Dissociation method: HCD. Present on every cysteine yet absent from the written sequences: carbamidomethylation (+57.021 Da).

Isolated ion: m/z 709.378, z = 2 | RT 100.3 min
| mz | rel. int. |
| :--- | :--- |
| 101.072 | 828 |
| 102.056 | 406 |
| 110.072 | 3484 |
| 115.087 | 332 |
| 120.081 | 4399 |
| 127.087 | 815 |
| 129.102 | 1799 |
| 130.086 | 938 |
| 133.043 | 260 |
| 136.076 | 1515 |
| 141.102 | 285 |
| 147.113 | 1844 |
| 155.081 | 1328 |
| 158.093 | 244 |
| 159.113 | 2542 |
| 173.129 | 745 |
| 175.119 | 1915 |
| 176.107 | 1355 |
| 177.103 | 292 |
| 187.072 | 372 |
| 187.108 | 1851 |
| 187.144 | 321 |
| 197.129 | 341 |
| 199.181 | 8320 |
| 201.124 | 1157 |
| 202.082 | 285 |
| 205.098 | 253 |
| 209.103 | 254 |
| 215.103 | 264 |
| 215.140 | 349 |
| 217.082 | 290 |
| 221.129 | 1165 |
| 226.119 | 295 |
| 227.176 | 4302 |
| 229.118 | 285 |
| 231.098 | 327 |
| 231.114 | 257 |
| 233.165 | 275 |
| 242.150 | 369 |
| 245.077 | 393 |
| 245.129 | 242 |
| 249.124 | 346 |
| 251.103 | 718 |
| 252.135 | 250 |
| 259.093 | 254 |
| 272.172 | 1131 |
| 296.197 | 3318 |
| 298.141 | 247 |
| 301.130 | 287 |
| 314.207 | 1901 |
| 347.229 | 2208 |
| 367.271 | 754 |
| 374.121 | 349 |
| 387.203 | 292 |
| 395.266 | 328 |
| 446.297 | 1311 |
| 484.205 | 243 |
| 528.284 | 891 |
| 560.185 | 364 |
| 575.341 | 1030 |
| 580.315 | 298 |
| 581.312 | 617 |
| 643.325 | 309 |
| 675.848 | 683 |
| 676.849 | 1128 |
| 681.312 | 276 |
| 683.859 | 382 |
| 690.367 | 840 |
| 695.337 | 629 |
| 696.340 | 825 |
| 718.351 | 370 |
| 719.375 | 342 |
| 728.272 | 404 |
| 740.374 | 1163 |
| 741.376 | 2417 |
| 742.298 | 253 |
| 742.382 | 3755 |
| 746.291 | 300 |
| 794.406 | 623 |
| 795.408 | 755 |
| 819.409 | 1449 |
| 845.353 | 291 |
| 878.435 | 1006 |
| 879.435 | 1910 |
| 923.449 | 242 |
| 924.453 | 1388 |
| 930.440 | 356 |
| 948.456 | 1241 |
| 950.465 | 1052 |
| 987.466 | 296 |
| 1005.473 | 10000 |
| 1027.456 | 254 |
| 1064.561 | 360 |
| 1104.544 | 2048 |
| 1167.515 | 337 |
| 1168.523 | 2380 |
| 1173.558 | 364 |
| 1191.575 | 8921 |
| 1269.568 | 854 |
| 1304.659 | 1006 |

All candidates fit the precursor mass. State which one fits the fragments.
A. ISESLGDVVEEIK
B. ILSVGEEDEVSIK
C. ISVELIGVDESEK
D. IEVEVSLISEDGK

Option B: ILSVGEEDEVSIK. b and y ion matches: 3 for A, 13 for B, 3 for C and 2 for D.

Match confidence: 0.99
Annotated peaks:
- immonium E, 102.056
- y1-H2O+, 129.102
- y1-NH3+, 130.086
- y1+, 147.113
- int. SV-CO, 159.113
- int. LS-CO, 173.129
- int. GE, 187.072
- int. SV, 187.108
- a2+, 199.181
- int. LS, 201.124
- int. ED-CO, 217.082
- b2+, 227.176
- int. EV, 229.118
- int. EE-CO, 231.098
- int. ED, 245.077
- int. EE, 259.093
- b3-H2O+, 296.197
- b3+, 314.207
- y3+, 347.229
- int. EED, 374.121
- b4-H2O+, 395.266
- y4+, 446.297
- y5+, 575.341
- y6+, 690.367
- y7+, 819.409
- y8-H2O+, 930.440
- y8+, 948.456
- y9-H2O+, 987.466
- y9+, 1005.473
- y10+, 1104.544
- y11-H2O+, 1173.558
- y11+, 1191.575
- y12+, 1304.659